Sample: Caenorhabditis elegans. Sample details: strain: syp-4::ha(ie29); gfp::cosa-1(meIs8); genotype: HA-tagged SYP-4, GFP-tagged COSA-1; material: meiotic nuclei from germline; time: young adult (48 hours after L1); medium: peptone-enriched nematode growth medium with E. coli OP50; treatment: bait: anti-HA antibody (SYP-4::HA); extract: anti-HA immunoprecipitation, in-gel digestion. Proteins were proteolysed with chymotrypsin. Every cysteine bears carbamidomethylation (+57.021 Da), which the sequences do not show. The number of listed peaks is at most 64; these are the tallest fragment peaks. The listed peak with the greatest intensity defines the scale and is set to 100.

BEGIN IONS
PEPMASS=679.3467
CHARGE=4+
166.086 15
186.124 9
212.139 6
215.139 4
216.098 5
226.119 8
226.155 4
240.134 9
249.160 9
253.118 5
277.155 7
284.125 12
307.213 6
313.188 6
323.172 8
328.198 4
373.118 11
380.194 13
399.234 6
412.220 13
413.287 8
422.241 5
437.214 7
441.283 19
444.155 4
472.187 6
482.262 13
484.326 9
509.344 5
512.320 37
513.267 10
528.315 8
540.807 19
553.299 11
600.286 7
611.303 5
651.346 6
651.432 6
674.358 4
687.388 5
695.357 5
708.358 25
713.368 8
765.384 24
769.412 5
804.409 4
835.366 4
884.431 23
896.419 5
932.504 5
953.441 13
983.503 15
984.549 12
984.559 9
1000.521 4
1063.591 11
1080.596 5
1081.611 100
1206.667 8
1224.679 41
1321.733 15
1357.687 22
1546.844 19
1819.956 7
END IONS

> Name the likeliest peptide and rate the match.
KAGAIAPCDVKLPPQNTGMGPEKTSF (99%)

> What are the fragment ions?
166.086 = y1, 253.118 = y2, 482.262 = y4, 611.303 = y5, 708.358 = y6, 765.384 = y7, 896.419 = y8, 953.441 = y9, 328.198 = b4, 441.283 = b5, 512.320 = b6, 884.431 = b9, 983.503 = b10, 1224.679 = b12, 1321.733 = b13, 1546.844 = b15, 240.134 = b3-NH3, 212.139 = b5-H2O 2+, 1206.667 = b12-H2O, 413.287 = a5, 484.326 = a6, 1357.687 = parent 2+, 216.098 = int NT, 226.119 = int PQ, 284.125 = int GPE, 313.188 = int AGAI, 323.172 = int PPQ, 373.118 = int PCD, 412.220 = int GPEK, 437.214 = int PPQN, 444.155 = int APCD, 472.187 = int PCDV, 600.286 = int PCDVK, 713.368 = int PCDVKL